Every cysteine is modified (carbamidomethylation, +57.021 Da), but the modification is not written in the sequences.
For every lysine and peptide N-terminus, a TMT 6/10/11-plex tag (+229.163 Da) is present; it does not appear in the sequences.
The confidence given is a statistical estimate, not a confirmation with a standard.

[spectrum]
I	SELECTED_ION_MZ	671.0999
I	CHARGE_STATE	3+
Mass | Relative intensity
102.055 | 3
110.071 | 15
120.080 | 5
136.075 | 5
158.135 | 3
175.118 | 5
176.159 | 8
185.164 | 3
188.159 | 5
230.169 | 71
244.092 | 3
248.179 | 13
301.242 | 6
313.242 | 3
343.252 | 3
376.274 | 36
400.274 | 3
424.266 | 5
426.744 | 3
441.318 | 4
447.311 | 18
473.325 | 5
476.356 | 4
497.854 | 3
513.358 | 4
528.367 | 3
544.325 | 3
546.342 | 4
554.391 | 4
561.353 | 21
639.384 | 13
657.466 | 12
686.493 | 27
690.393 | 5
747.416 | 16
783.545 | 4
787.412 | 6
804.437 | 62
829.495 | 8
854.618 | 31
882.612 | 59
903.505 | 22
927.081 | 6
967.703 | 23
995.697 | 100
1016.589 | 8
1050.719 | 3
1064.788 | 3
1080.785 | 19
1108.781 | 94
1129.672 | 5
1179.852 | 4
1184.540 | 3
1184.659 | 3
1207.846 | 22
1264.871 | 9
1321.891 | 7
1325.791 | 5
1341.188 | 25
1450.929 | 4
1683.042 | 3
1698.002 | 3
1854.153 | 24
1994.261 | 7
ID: VKPVLLVGGENAK (confidence 0.99)
Modified residues: only the fixed ones
Formula: C84[13C]12H166N19[15N]3O23
Backbone bonds with an ion: 12 of 12
Taxon: Nematostella vectensis
Order not fixed by the main ion series: none
Interpreted peaks:
immonium E: 102.055
cleaved tag: 230.169
int EN: 244.092
a1: 301.242
y1: 376.274
y2: 447.311
y3-NH3: 544.325
y3: 561.353
b2: 686.493
y4: 690.393
y5: 747.416
b3: 783.545
y6-NH3: 787.412
y6: 804.437
a4: 854.618
b4: 882.612
y7: 903.505
a5: 967.703
b5: 995.697
y8: 1016.589
a6: 1080.785
b6: 1108.781
y9: 1129.672
a7: 1179.852
b7: 1207.846
b8: 1264.871
b9: 1321.891
y11: 1325.791
b10: 1450.929
y12: 1683.042

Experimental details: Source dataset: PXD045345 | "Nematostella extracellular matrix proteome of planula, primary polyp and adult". Organism: Nematostella vectensis. Sample conditions: material: decellularized mesoglea (extracellular matrix). The protease used was trypsin. Data acquired on Q Exactive.